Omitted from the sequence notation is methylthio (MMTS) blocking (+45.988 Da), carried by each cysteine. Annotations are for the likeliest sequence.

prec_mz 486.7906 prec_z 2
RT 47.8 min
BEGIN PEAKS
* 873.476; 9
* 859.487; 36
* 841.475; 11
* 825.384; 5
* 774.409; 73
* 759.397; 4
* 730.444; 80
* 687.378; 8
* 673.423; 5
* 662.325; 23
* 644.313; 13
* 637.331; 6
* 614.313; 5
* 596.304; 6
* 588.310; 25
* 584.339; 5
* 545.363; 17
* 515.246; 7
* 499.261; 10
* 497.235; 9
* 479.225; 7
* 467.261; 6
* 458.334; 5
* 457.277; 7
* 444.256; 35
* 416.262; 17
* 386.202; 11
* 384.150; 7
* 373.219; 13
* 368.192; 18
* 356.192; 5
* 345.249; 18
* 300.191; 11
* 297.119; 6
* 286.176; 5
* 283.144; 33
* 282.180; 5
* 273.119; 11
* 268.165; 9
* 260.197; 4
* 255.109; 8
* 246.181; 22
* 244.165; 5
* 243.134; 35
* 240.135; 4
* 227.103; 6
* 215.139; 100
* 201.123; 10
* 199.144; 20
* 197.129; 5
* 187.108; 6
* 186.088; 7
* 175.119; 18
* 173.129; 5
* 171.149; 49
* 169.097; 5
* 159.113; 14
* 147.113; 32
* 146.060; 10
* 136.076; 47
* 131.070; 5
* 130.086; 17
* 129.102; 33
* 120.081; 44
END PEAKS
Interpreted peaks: 147.113: y1, 246.181: y2, 345.249: y3, 458.334: y4, 545.363: y5, 673.423: y6, 730.444: y7, 859.487: y8, 243.134: b2, 515.246: b5, 129.102: y1-H2O, 130.086: y1-NH3, 841.475: y8-H2O, 497.235: b5-H2O, 215.139: a2, 255.109: int. GQS-H2O, 273.119: int. GQS, 282.180: int. SLV-H2O, 300.191: int. SLV, 386.202: int. GQSL
Candidate: LEGQSLVVK
Confidence in the match: very high, 99%
Modified residues: none
Calculated monoisotopic mass: 971.5651 Da
Explained intensity: 43%
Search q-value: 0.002
Specificity: one end was not made by the enzyme
Order taken from the database: none

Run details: The sample was taken from Marchantia polymorpha. Enzyme: trypsin. Which instrument and fragmentation? Orbitrap Exploris 480 and HCD.